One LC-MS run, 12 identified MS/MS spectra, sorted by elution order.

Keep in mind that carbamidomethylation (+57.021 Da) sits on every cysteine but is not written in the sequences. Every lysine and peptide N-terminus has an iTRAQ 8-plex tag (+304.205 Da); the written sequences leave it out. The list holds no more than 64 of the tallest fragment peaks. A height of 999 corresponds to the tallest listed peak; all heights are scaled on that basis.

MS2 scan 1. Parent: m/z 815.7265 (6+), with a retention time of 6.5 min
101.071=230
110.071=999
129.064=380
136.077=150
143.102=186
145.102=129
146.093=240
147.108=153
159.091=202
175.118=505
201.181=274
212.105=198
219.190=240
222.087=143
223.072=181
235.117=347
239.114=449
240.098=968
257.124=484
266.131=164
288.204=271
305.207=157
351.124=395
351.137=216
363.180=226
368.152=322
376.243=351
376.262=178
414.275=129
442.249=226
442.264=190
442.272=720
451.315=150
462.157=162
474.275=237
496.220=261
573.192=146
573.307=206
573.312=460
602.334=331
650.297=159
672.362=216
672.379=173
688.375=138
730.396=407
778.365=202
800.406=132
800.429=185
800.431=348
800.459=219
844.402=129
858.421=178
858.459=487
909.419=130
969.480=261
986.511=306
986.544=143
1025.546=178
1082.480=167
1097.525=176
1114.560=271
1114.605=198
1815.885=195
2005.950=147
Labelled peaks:
101.071	immonium Q
110.071	immonium H
136.077	immonium Y
159.091	immonium W
175.118	y1
288.204	y2
414.275	a1
442.272	b1
474.275	y3
573.312	b2
602.334	y4
672.379	b3
730.396	y5
800.431	b4
858.459	y6
969.480	y7-17
986.511	y7
1025.546	b6
1114.560	y8
1815.885	b12
Best hit: HMVQPQHPHQYQHYQQNQQQHQQQQQQQQQQQWLR
Probability correct: 90%
Stretches of unproven order: P5-Q6, H7-Q12, H13-Q27

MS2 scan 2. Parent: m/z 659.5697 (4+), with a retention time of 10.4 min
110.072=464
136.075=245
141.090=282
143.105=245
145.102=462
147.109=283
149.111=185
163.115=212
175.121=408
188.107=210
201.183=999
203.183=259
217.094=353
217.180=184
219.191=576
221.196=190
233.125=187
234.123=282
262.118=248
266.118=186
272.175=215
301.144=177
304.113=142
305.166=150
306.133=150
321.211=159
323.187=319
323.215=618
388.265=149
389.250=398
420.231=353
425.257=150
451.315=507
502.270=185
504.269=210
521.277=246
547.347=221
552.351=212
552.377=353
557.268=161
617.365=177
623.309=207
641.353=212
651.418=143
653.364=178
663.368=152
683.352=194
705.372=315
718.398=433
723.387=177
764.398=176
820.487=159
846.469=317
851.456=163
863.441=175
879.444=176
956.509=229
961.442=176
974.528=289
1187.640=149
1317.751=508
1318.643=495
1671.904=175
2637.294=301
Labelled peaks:
110.072	immonium H
136.075	immonium Y
175.121	y1
389.250	y3
504.269	y4
617.365	y5
718.398	y6
846.469	y7
956.509	y8-18
974.528	y8
Best hit: FNFSHGTHEYHQQTLDTLR
Probability correct: 90%
Stretches of unproven order: F1-H11, T17-L18

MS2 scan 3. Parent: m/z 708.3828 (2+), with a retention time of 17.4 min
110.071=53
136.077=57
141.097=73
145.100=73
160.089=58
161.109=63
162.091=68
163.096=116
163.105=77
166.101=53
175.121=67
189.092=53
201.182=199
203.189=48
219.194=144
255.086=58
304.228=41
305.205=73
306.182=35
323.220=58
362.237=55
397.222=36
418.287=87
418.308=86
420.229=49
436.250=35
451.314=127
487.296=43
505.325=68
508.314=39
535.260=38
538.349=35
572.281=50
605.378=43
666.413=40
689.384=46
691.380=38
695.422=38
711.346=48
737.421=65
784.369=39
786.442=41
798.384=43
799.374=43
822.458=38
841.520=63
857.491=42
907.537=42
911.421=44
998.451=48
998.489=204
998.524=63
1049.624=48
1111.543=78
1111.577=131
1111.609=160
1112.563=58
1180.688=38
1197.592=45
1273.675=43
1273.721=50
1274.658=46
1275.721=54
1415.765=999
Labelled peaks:
175.121	y1
505.325	b2
711.346	y7
798.384	y8
998.489	y10
Best hit: ISISTSGGSFR
Probability correct: 90%
Stretches of unproven order: T5-F10

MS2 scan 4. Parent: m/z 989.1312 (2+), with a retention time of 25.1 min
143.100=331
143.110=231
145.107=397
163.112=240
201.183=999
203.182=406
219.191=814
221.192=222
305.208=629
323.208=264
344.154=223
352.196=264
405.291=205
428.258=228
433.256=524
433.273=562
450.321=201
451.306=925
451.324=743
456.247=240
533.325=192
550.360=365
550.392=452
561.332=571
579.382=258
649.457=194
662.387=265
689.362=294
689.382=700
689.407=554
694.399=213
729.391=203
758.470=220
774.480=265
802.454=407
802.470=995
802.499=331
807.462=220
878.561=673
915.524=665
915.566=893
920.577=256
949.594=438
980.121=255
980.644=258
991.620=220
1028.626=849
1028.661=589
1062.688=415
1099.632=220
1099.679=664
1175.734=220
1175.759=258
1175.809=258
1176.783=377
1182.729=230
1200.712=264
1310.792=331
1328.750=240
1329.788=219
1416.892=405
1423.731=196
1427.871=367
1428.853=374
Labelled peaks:
433.273	b1
451.324	y1
533.325	a2
550.392	y2
561.332	b2
579.382	y8-18^2
649.457	y3
689.382	b3
774.480	a4
802.470	b4
878.561	y5
915.566	b5
949.594	y6
980.121	precursor-18^2
1028.626	b6
1062.688	y7
1099.679	b7
1175.759	y8
1182.729	b8-18
1200.712	b8
1310.792	b9-18
1416.892	y10
1427.871	b10
Best hit: QQQILLATQVVK
Probability correct: 99%
Stretches of unproven order: none

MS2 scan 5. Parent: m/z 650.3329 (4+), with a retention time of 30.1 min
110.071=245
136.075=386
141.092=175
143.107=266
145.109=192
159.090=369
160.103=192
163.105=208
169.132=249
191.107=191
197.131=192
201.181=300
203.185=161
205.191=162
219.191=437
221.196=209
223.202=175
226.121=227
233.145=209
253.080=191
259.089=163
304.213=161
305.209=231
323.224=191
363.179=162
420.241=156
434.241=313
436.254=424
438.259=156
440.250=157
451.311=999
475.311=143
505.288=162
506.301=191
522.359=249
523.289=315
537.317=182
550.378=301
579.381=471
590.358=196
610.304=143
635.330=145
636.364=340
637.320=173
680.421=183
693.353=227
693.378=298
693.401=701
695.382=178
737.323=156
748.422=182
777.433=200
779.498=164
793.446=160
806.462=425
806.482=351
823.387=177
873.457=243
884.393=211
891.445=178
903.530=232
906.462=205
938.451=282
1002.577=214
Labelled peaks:
436.254	b1
440.250	PVAAT internal
451.311	y1
522.359	y2
523.289	b2
579.381	y3
636.364	b3
680.421	y4
693.401	b4
777.433	y5-17
806.482	b5
903.530	b6
1002.577	b7
Best hit: MSLGLPVAATVNCADNTGAK
Probability correct: 99%
Stretches of unproven order: A8-N16

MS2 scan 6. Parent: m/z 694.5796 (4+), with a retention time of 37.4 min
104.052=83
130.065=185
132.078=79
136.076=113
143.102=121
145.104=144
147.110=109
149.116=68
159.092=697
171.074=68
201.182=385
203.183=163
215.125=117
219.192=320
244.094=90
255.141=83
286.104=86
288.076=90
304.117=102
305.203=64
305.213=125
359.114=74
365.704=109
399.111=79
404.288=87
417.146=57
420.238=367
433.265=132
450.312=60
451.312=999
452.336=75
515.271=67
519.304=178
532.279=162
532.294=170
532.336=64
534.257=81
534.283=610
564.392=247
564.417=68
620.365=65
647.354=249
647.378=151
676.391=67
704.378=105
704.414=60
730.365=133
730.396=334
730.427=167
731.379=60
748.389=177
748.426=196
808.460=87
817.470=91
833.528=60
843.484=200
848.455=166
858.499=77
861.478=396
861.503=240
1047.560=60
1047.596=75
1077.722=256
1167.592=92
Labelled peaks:
104.052	immonium M
159.092	immonium W
244.094	QD internal
305.213	cleaved tag
420.238	b1
451.312	y1
534.283	b2
564.392	y2
647.378	b3
730.396	b4-18
731.379	b4-17
748.426	b4
808.460	y4
843.484	b5-18
861.503	b5
1047.560	b6
Best hit: DNLTLWTSDMQDDGADEIK
Probability correct: 99%
Stretches of unproven order: T7-A15, D16-E17

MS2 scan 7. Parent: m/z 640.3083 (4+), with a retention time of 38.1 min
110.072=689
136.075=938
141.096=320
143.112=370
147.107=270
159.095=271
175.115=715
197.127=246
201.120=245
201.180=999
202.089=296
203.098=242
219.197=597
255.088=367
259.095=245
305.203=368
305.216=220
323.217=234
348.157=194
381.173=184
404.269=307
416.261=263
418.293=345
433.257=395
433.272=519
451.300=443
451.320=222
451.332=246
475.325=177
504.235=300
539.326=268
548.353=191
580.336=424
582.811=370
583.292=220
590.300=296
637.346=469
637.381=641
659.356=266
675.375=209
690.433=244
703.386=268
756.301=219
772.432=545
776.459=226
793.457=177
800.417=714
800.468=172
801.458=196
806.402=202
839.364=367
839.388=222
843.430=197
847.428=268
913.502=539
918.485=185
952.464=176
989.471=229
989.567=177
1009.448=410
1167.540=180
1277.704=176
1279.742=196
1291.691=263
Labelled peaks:
110.072	immonium H
136.075	immonium Y
175.115	y1
433.272	b1
504.235	y4
580.336	b2
800.417	b4
839.364	y7-64
913.502	b5
952.464	y17-18^2
Best hit: QFGYIVLTTSAGIM(ox)DHEEAR
Probability correct: 90%
Stretches of unproven order: G3-Y4, V6-H16, E17-A19

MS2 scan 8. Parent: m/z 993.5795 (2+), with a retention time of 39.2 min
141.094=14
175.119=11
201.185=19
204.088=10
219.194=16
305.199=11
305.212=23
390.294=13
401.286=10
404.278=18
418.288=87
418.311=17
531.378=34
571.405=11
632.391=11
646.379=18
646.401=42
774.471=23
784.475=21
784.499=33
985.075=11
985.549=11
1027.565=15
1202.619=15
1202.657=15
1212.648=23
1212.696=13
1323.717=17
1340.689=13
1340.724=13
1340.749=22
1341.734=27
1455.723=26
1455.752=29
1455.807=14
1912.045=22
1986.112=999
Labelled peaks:
175.119	y1
305.212	cleaved tag
390.294	a1
401.286	y3
531.378	b2
646.401	b3
774.471	b4
784.499	y7
1202.619	b9
1212.648	y12
1323.717	y13-17
1340.724	y13
1455.752	y14
1986.112	precursor
Best hit: ILDQGQAGDNVGLLLR
Probability correct: 90%
Stretches of unproven order: I1-L2, G5-D9, N10-L13

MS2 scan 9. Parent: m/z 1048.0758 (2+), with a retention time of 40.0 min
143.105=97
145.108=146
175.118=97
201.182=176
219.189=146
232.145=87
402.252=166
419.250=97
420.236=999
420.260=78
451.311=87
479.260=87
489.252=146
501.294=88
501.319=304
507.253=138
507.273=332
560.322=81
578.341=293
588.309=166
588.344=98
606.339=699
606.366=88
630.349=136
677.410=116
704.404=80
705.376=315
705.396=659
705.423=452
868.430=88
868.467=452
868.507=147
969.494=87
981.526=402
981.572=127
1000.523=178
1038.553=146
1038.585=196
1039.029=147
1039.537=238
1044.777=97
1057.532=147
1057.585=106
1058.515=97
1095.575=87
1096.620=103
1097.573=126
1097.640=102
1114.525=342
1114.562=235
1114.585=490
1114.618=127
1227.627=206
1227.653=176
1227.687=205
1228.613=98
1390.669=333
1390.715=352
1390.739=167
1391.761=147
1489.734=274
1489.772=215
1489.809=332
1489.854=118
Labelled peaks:
175.118	y1
232.145	y2
402.252	y4
420.236	b1
489.252	b2-18
501.319	y5
507.273	b2
578.341	a3
606.339	b3
630.349	y6
677.410	a4
705.396	b4
868.467	b5
981.572	b6
1000.523	y9
1038.585	b7
1039.537	precursor-17^2
1057.532	y10
1114.562	y11
1227.653	y12
1390.715	y13
1489.772	y14
Best hit: DSVVYLGGPSWEVGLGR
Probability correct: 99%
Stretches of unproven order: P9-W11, G14-L15

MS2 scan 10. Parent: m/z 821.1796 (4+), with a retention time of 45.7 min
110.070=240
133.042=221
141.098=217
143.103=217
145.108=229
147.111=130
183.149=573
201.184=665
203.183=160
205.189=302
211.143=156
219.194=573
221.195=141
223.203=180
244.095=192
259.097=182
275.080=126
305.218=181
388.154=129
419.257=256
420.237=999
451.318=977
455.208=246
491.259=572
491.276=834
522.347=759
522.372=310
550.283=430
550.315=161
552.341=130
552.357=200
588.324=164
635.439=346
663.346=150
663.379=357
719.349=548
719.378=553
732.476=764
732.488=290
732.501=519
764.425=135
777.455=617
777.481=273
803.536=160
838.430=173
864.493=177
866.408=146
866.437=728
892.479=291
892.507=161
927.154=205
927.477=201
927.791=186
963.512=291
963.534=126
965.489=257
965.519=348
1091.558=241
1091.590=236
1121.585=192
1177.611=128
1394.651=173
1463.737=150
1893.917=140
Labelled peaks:
419.257	b1
451.318	y1
552.357	y2
663.379	b3
764.425	b4
777.481	y4
864.493	a6
892.479	b6
963.534	b7
1091.590	b8
1177.611	y8
1394.651	b11
Best hit: NMITGAAQMDGAILVVSGADGPMPQTK
Probability correct: 90%
Stretches of unproven order: M2-I3, G5-A6, M9-G11, A12-A19, D20-M23, P24-Q25
Likely interfering peptide: DAPMFVVGVNEHEYKPELDIISNASCTTNCLAPLAK, charge 6, m/z 820.26; its peaks: b2 491.276, b3 588.324, y3 635.439, y4 732.488, b5 866.437

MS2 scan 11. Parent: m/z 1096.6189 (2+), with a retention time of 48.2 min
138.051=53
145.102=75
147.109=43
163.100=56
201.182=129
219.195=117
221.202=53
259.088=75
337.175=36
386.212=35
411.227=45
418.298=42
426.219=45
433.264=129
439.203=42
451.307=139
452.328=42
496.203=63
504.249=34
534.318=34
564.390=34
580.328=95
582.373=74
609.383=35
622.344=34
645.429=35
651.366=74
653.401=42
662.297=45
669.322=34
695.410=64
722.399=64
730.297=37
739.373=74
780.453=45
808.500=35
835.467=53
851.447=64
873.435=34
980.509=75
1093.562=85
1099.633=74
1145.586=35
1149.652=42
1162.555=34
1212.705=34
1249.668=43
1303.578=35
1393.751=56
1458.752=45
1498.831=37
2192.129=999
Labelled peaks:
433.264	b1
451.307	y1
580.328	b2
651.366	b3
722.399	b4
851.447	b5
980.509	b6
1093.562	b7
1099.633	y7
1212.705	y8
Best hit: QFAAEEISSMVLMK
Probability correct: 90%
Stretches of unproven order: S8-M13

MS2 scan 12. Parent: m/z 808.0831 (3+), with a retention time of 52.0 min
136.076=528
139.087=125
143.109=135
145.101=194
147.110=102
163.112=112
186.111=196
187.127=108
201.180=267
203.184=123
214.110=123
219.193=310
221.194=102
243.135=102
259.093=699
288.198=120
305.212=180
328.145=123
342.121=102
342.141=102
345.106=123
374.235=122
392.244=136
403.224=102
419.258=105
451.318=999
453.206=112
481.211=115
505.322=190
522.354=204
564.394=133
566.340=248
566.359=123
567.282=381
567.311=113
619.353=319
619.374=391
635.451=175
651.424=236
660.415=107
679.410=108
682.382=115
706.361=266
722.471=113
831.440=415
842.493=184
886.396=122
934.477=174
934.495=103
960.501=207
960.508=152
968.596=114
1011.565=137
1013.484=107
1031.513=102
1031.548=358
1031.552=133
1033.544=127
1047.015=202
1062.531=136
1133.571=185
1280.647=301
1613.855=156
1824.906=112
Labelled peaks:
305.212	cleaved tag
392.244	a1
451.318	y1
564.394	y2
651.424	y3
706.361	b4
722.471	y4
934.477	b6
1011.565	y7
1062.531	b7
1133.571	b8
1280.647	b9
Best hit: DATNVEQAFMAMSASIK
Probability correct: 99%
Stretches of unproven order: D1-N4, V5-E6, A11-S13

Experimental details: Organism: Arachis hypogaea. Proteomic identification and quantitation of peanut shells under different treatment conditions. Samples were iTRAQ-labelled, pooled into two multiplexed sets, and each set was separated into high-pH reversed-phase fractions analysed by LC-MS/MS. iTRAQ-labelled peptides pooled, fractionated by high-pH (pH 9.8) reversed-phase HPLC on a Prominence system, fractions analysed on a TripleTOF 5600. Recorded for this sample: run type: fraction series; material: shell; extract: high-pH reversed-phase peptide fraction; itraq channels: mixed treatment conditions. Proteins were digested with trypsin. For these measurements the instrument was TripleTOF 5600.